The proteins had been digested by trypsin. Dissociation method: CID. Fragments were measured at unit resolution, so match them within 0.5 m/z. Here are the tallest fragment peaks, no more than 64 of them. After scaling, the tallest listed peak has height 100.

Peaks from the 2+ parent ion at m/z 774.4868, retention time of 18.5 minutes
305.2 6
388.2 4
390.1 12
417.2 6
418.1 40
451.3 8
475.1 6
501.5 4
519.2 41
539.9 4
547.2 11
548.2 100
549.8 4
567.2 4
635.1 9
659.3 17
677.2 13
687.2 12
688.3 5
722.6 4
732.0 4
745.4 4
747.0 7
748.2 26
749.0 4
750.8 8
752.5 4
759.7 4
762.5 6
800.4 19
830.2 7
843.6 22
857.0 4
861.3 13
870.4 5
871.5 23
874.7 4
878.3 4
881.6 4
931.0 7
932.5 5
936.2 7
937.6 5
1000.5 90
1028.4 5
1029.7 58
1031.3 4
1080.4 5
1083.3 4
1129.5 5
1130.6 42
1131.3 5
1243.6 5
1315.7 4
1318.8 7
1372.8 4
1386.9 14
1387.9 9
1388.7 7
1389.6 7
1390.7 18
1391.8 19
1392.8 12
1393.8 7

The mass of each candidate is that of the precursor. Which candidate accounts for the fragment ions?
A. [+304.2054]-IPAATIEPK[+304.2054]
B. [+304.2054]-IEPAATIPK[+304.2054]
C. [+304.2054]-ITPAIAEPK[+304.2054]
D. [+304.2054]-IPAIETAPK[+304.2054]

Answer: C ([+304.2054]-ITPAIAEPK[+304.2054]).

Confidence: 99%
Fragment assignments:
548.2 y2
1000.5 b7
1029.7 y7
1130.6 y8
519.2 b2
418.1 b1
748.2 y4
871.5 b6
800.4 b5
659.3 a4 or y3-H2O
677.2 y3
861.3 y5
687.2 b4
390.1 a1
451.3 y1
688.3 b4 isotope
932.5 y6